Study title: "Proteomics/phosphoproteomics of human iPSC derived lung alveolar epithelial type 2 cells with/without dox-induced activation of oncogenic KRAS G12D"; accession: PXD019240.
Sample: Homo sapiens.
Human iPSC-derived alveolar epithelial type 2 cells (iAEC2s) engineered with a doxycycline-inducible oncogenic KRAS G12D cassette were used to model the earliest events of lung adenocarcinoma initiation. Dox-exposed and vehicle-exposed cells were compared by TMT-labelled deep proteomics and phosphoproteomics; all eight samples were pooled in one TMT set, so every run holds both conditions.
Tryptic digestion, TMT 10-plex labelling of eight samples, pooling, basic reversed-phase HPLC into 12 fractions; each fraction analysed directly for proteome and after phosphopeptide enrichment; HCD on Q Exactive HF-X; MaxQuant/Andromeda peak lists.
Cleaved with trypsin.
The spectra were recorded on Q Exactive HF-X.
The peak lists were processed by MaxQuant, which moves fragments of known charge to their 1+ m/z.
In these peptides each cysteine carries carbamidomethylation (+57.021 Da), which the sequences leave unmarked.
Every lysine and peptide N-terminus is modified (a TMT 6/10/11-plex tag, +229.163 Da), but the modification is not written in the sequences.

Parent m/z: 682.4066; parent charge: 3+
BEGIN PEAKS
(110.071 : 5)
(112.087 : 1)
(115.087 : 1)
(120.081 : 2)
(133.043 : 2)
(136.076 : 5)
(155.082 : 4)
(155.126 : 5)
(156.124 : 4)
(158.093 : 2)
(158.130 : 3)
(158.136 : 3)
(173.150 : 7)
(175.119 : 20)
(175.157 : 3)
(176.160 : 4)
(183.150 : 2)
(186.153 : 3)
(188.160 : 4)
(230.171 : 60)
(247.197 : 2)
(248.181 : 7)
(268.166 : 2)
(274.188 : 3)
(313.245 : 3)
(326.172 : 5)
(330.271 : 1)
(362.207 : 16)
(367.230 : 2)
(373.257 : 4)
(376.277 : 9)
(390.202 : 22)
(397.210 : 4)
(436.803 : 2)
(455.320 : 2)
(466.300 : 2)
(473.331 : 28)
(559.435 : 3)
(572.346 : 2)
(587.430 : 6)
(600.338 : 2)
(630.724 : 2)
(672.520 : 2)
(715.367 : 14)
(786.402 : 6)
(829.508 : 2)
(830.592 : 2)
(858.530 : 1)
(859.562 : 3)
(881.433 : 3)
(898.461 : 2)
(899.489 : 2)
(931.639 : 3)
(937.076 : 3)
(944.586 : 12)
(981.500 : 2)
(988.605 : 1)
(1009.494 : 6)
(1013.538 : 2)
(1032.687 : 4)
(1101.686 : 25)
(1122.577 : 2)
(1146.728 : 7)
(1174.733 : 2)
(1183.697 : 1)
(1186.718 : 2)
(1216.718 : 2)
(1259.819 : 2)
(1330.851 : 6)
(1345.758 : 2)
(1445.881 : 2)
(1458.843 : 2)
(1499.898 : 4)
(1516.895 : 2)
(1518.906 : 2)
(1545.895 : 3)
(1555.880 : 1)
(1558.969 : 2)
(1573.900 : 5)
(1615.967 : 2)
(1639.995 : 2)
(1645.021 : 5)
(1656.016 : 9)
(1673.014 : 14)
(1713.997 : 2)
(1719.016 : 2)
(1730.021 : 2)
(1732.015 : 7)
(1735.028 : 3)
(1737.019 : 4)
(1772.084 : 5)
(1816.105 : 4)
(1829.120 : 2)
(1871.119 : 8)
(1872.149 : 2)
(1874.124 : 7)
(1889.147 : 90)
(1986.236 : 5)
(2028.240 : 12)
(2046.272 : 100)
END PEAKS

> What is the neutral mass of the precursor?
2044.198 Da, calculated as (m/z − 1.00728) × 3.

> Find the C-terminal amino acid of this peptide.
It is lysine (K).

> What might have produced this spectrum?
CPLDALNTTKPK, 0.99

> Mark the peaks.
immonium C(cam) (133.043) | tag ion (230.171) | int. PLD (326.172) | a1 (362.207) | y1 (376.277) | b1 (390.202) | int. PLDA (397.210) | y2-18 (455.320) | y2 (473.331) | a3 (572.346) | b3 (600.338) | b4 (715.367) | b5 (786.402) | y3 (830.592) | b6 (899.489) | y4 (931.639) | b7 (1013.538) | y5 (1032.687) | y6 (1146.728) | y7 (1259.819) | y8 (1330.851) | y9 (1445.881) | y10 (1558.969) | y11 (1656.016)

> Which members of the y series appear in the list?
y1, y2, y3, y4, y5, y6, y7, y8, y9, y10 and y11.